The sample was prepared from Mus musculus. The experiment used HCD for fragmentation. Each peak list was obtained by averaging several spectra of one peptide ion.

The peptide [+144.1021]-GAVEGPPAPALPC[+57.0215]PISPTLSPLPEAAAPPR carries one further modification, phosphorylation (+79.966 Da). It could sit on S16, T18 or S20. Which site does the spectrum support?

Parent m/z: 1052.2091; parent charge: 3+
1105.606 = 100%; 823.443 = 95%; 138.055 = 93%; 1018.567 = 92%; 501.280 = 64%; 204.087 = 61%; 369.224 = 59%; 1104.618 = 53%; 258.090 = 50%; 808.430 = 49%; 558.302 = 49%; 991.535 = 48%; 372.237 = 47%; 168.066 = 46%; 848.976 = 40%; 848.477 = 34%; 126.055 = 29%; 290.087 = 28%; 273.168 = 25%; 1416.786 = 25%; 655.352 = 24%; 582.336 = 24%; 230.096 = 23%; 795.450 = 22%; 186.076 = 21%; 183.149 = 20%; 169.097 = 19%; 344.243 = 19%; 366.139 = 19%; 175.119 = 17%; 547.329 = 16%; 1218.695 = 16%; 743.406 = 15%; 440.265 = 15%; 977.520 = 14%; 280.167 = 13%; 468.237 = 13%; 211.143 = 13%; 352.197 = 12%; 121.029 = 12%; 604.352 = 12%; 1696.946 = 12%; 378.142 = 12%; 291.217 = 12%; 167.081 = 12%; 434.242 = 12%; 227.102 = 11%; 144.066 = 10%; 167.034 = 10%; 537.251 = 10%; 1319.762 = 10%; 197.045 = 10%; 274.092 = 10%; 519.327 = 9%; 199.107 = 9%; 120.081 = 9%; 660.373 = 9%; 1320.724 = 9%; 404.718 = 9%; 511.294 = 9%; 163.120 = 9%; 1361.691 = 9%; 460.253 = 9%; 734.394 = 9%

The answer is S16, corresponding to [+144.1021]-GAVEGPPAPALPC[+57.0215]PIS[+79.9663]PTLSPLPEAAAPPR. Fits S16, not T18: y_13++ at 660.373 and y_14 at 1416.786. ion(s): y_11 at 1105.606, y_12 at 1218.695 and y_14 at 1416.786 | fits: S16 | does not fit: S20.

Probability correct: 98%
Peak labels: y_1 = 175.12, y_3 = 369.22, y_4 = 440.27, y_5 = 511.29, y_6 = 582.34, y_8 = 808.43, y_8++ = 404.72, y_10 = 1018.57, y_11 = 1105.61, y_12 = 1218.70, y_13++ = 660.37, y_14 = 1416.79, b_2 = 273.17, b_3 = 372.24, b_4 = 501.28, b_5 = 558.30, b_6 = 655.35, b_8 = 823.44, b_10 = 991.54, b_11 = 1104.62, b_13 = 1361.69, y_3-NH3 = 352.20, y_15-H3PO4++ = 743.41, y_17-H3PO4++ = 848.48, b_7-H2O = 734.39, a_3 = 344.24, a_8 = 795.45, int. PA = 169.10, int. LP-CO = 183.15, int. PT = 199.11, int. LP = 211.14, int. PE = 227.10, int. PC[+57.0215]-CO = 230.10, int. PC[+57.0215] = 258.09, int. PIS[+79.9663] = 378.14, int. PPAPA = 434.24, int. PPAPAL = 547.33, y_17-H3PO4++ isotope = 848.98